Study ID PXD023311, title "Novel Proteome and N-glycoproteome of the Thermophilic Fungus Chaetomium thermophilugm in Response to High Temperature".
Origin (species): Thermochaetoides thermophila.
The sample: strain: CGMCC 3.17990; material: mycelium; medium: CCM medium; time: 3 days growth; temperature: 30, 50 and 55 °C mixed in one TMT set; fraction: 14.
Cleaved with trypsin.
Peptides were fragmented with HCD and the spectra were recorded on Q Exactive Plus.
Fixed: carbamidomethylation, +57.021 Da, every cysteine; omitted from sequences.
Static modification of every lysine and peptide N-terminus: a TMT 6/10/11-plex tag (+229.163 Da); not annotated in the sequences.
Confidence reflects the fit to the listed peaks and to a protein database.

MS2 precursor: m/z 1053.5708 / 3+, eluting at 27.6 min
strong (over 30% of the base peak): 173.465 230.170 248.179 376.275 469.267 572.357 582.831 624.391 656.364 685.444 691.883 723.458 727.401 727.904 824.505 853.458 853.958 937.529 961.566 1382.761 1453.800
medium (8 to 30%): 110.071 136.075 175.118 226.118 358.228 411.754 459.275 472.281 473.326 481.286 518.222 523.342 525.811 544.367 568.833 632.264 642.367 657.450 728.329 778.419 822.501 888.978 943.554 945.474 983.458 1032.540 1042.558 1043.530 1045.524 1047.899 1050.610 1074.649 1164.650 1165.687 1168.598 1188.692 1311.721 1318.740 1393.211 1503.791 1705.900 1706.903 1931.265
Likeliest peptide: QTIIHDLNFAAPQYENIHTVTFK [confident, 99%]
Mods: only the fixed ones
Chemical formula: C140[13C]8H226N34[15N]2O40
Matched intensity: 83%
Neutral mass: 3157.691 Da
Stretches of unproven order: P12-E15
Peak assignments: {"110.071": "immonium H", "136.075": "immonium Y", "226.118": "internal PQ", "230.170": "cleaved tag", "358.228": "b1", "376.275": "y1", "411.754": "b5^2", "459.275": "b2", "469.267": "b6^2", "472.281": "y6-H2O^2", "481.286": "y6^2", "518.222": "internal PQYE", "523.342": "y2", "525.811": "b7^2", "544.367": "a3", "572.357": "b3", "582.831": "b8^2", "624.391": "y3", "632.264": "internal PQYEN", "656.364": "b9^2", "657.450": "a4", "685.444": "b4", "691.883": "b10^2", "723.458": "y4", "727.401": "b11^2", "727.904": "b11^2 isotope", "822.501": "b5", "824.505": "y5", "853.458": "y12^2", "853.958": "y12^2 isotope", "888.978": "y13^2", "937.529": "b6", "943.554": "y6-H2O", "961.566": "y6", "1047.899": "p-NH3^3", "1050.610": "b7", "1074.649": "y7", "1164.650": "b8", "1188.692": "y8", "1311.721": "b9", "1382.761": "b10", "1453.800": "b11", "1705.900": "y12", "1706.903": "y12 isotope"}